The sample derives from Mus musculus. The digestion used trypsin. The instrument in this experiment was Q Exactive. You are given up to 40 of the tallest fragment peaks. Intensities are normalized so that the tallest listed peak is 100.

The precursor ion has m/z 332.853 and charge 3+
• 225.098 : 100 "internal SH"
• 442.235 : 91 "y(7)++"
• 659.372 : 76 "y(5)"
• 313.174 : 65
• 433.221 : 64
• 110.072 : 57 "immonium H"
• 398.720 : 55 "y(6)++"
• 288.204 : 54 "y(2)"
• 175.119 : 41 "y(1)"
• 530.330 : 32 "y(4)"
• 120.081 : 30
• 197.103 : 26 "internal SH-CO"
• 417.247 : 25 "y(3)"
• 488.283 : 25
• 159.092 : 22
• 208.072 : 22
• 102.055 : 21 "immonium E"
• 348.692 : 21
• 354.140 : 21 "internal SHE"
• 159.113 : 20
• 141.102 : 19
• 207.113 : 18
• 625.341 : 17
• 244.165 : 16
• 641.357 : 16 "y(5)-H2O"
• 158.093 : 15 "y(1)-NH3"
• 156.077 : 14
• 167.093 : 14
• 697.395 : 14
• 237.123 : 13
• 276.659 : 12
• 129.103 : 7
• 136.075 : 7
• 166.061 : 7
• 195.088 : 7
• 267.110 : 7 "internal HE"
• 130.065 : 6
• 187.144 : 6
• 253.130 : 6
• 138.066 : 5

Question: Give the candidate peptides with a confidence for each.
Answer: LSHELELR (near certain, 99%)